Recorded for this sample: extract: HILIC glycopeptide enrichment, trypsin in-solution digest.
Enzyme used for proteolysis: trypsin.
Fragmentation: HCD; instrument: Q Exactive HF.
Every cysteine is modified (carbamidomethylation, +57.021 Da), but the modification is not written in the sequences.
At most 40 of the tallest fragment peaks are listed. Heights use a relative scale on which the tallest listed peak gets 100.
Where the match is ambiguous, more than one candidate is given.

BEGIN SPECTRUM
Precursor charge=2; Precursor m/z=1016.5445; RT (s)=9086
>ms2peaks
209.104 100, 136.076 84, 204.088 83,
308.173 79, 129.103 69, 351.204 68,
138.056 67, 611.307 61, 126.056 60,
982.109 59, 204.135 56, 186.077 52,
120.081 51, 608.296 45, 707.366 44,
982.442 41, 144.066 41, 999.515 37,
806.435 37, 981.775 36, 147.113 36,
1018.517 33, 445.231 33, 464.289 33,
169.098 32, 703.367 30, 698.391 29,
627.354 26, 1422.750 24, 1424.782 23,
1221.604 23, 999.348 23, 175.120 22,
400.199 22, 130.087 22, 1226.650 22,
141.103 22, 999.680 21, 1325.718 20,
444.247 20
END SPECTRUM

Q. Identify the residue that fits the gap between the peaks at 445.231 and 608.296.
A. Between the peaks lies a gap of 163.065, matching tyrosine (Y), for which the residue mass is 163.063.

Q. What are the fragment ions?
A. 147.11: y1+ +K, 204.14: y2+ +G, 351.20: y3+ +F, 464.29: y4+ +L, 627.35: y5+ +Y, 698.39: y6+ +A, 1226.65: y11+, 1325.72: y12+ +V, 1424.78: y13+ +V, 209.10: b2+ +AH, 308.17: b3+ +V, 445.23: b4+ +H, 608.30: b5+ +Y, 707.37: b6+ +V, 806.44: b7+ +V, 1221.60: b11+, 611.31: b11++, 703.37: b13++ +IA, 129.10: y1-H2O+, 130.09: y1-NH3+, 1018.52: b9-H2O+, 400.20: int. VHY, 120.08: imm(F), 136.08: imm(Y)

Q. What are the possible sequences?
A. AHVHYVVTEQGIAYLFGK, confident

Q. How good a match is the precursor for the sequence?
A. The theoretical m/z is 1016.5362, which gives an error of +8.2 ppm.

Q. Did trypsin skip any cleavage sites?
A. Zero missed sites.

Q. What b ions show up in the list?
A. b2, b3, b4, b5, b6, b7, b11 and b13.